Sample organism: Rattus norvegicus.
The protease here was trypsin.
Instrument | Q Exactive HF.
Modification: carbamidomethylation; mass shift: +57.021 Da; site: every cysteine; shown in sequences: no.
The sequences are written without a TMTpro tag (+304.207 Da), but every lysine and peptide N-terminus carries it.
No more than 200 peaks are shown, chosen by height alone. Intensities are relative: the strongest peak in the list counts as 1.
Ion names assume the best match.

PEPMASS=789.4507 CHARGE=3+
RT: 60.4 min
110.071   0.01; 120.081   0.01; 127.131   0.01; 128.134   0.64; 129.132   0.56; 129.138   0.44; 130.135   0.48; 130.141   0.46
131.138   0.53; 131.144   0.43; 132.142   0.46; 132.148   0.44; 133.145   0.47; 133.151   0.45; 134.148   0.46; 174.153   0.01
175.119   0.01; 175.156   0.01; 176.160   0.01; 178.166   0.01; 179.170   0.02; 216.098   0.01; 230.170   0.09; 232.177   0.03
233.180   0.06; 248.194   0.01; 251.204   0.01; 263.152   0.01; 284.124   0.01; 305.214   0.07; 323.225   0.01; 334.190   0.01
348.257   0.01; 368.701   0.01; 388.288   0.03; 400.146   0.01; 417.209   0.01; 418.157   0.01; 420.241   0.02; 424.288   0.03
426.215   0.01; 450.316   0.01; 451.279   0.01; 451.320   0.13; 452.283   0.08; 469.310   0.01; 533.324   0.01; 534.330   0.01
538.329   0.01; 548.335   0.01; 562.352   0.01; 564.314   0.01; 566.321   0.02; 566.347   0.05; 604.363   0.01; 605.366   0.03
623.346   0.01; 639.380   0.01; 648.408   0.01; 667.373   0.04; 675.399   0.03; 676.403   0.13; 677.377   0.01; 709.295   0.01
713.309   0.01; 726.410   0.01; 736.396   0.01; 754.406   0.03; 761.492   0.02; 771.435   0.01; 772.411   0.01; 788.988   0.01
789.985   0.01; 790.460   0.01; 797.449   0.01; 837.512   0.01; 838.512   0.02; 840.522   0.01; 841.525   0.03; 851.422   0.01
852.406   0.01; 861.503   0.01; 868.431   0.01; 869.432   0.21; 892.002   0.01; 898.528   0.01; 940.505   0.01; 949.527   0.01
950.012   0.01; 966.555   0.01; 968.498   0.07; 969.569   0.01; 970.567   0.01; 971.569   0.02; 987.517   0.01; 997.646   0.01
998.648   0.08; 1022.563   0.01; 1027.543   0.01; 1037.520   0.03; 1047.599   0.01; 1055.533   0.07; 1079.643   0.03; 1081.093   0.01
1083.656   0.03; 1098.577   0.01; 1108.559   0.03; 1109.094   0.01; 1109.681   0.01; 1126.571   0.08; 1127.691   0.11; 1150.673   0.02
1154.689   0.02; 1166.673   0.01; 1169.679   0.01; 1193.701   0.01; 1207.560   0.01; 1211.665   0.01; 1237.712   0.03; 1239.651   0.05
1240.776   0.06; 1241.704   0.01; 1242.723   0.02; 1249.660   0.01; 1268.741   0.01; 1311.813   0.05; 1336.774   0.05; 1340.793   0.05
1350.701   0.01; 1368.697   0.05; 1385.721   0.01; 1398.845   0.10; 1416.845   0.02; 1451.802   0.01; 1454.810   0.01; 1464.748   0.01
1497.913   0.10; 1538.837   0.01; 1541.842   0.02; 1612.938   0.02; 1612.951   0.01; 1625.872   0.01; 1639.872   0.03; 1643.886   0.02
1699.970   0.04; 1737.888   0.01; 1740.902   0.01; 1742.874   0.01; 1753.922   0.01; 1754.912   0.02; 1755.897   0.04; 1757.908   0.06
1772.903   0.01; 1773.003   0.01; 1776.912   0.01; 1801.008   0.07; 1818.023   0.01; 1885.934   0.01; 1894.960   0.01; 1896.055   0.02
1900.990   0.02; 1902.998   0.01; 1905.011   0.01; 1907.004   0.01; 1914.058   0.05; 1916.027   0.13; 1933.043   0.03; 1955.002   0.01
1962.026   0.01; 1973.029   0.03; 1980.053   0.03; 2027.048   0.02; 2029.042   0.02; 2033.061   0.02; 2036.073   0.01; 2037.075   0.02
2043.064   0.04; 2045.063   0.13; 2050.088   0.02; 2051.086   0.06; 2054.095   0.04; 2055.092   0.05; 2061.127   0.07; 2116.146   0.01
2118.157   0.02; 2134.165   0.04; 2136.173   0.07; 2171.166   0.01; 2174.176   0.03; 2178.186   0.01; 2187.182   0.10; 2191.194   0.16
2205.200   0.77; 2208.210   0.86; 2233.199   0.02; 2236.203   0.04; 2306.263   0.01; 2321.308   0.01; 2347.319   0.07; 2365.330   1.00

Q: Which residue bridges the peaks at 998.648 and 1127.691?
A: The gap amounts to 129.043; the matching residue is glutamate (E) at residue mass 129.043.

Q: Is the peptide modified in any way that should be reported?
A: Modifications to report: none.

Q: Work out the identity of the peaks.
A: 451.320: y1 +K; 566.347: y2 +D; 998.648: y3 +K; 1127.691: y4 +E; 1240.776: y5 +I; 1311.813: y6 +A; 1398.845: y7 +S; 1497.913: y8 +V; 1612.938: y9 +D; 1699.970: y10 +S; 452.283: b1 +F; 566.321: b2 +N; 667.373: b3 +T; 754.406: b4 +S; 869.432: b5 +D; 968.498: b6 +V; 1055.533: b7 +S; 1126.571: b8 +A; 1239.651: b9 +I; 1368.697: b10 +E; 1801.008: b11 +K; 1916.027: b12 +D; 548.335: y2-H2O; 1109.681: y4-H2O; 736.396: b4-H2O; 851.422: b5-H2O; 852.406: b5-NH3; 1037.520: b7-H2O; 1108.559: b8-H2O; 892.002: b11-H2O 2+; 950.012: b12-NH3 2+; 424.288: a1; 538.329: a2; 639.380: a3; 726.410: a4; 940.505: a6; 1027.543: a7; 1098.577: a8; 1211.665: a9; 1773.003: a11; 418.157: internal-NTSD; 677.377: internal-EKD; 790.460: internal-IEKD; 120.081: Imm-F; 305.214: tag ion; 127.131: reporter ion; 128.134: reporter ion; 129.132: reporter ion; 129.138: reporter ion; 130.135: reporter ion; 130.141: reporter ion; 131.138: reporter ion; 131.144: reporter ion; 132.142: reporter ion; 132.148: reporter ion; 133.145: reporter ion; 133.151: reporter ion; 134.148: reporter ion

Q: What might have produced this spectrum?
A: FNTSDVSAIEKDK (prob. 99%)

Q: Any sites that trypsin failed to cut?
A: 1 missed, following K11.